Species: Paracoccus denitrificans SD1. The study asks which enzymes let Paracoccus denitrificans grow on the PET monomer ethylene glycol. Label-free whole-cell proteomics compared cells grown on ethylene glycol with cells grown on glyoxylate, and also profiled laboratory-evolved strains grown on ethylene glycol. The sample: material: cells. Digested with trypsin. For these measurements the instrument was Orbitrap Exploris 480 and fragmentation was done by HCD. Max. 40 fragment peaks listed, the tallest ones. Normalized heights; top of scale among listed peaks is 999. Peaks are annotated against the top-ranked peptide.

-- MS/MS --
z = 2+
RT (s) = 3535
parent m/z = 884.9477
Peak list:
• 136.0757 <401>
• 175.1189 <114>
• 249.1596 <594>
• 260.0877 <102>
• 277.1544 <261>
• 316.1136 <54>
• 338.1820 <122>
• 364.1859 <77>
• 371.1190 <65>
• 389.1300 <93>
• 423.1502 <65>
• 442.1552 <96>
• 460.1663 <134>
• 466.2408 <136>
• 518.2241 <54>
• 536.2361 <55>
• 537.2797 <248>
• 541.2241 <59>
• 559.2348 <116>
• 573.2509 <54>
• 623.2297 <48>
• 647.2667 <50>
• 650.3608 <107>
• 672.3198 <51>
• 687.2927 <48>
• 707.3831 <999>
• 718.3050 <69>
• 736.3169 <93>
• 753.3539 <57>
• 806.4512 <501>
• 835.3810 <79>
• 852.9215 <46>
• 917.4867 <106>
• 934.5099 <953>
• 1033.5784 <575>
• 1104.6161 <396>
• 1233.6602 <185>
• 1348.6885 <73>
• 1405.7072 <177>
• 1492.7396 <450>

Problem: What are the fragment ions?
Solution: y1 +R 175.12; y2 +Y 338.18; y3 +Q 466.24; y4 +A 537.28; y5 +L 650.36; y6 +G 707.38; y7 +V 806.45; y8 +Q 934.51; y9 +V 1033.58; y10 +A 1104.62; y11 +E 1233.66; y12 +D 1348.69; y13 +G 1405.71; y14 +S 1492.74; b2 +LY 277.15; b3 +S 364.19; b5 +GD 536.24; b7 +EA 736.32; b8 +V 835.38; y8-NH3 917.49; b5-H2O 518.22; b6-H2O 647.27; b7-H2O 718.31; a2 249.16; int. SGD 260.09; int. DEA 316.11; int. SGDE 389.13; int. YSGD 423.15; imm(Y) 136.08

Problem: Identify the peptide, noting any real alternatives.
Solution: LYSGDEAVQVGLAQYR
How sure: 0.99

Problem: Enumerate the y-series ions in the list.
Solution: y1, y2, y3, y4, y5, y6, y7, y8, y9, y10, y11, y12, y13 and y14.

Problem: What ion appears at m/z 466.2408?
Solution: The peak at m/z 466.2408 comes from y3, that is, the last 3 residues (QYR), charge 1+.

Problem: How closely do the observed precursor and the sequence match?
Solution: By calculation the m/z is 884.9469, which means an error of +1.0 ppm.